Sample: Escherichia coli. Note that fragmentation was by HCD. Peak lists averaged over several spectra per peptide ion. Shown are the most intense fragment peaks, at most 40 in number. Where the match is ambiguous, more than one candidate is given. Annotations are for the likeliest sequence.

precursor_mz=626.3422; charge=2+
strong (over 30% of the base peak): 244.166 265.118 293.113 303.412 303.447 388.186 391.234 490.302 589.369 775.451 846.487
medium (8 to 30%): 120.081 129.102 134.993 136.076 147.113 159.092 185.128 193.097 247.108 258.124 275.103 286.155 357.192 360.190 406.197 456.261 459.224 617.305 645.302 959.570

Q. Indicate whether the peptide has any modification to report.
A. No modification to report.

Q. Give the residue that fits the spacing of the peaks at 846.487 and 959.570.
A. It works out to 113.083, which fits leucine or isoleucine (L/I) (residue mass 113.084).

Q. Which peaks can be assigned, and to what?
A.
mz,ion
147.11,y1 +K
244.17,y2 +P
391.23,y3 +F
490.30,y4 +V
589.37,y5 +V
775.45,y6 +W
846.49,y7 +A
959.57,y8 +I
293.11,b2 +EY
406.20,b3 +I
129.10,y1-18
275.10,b2-18
388.19,b3-18
459.22,b4-18
645.30,b5-18
265.12,a2
185.13,internal-IA
258.12,internal-AW
286.16,internal-WV
357.19,internal-AWV
456.26,internal-AWVV
120.08,imm. F
136.08,imm. Y
159.09,imm. W

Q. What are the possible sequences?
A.
1. EYIAWVVFPK (0.99)

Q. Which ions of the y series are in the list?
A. y1, y2, y3, y4, y5, y6, y7 and y8.

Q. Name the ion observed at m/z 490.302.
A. Ion y4 is the peak at m/z 490.302: the last 4 residues (VFPK), charge 1+.